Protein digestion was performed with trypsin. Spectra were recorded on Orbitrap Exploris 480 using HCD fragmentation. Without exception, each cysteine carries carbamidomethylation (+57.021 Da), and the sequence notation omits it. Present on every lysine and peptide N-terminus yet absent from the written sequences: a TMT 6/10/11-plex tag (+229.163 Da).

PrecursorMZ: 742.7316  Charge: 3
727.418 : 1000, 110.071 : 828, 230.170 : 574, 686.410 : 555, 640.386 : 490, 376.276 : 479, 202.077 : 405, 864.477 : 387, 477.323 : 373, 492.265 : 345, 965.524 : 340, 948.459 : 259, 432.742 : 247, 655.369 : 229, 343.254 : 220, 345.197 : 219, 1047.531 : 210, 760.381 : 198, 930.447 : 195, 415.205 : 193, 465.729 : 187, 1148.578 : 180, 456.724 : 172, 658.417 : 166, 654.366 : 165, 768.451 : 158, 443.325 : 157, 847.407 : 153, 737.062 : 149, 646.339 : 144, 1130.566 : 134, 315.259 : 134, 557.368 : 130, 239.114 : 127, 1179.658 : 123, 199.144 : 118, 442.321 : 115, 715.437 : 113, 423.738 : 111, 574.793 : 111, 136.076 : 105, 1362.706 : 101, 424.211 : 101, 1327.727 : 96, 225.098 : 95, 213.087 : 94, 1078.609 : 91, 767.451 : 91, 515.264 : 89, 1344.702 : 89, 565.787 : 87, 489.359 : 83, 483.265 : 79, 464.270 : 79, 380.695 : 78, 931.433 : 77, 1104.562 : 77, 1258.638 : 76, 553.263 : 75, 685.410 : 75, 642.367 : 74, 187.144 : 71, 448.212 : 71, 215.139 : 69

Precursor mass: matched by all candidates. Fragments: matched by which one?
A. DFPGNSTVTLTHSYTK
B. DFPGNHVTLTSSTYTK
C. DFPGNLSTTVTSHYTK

A = DFPGNSTVTLTHSYTK.

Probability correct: 0.99
Peak labels: 110.071 is imm(H) | 136.076 is imm(Y) | 187.144 is internal TL-CO | 215.139 is internal TL | 225.098 is internal HS | 230.170 is intact tag | 239.114 is internal TH | 345.197 is b1+ | 376.276 is y1+ | 423.738 is y5-H2O++ | 432.742 is y5++ | 464.270 is a2+ | 477.323 is y2+ | 483.265 is y6++ | 492.265 is b2+ | 640.386 is y3+ | 646.339 is b4+ | 727.418 is y4+ | 737.062 is precursor-NH3+++ | 760.381 is b5+ | 847.407 is b6+ | 864.477 is y5+ | 930.447 is b7-H2O+ | 931.433 is b7-NH3+ | 948.459 is b7+ | 965.524 is y6+ | 1047.531 is b8+ | 1078.609 is y7+ | 1130.566 is b9-H2O+ | 1148.578 is b9+ | 1179.658 is y8+ | 1344.702 is b11-H2O+ | 1362.706 is b11+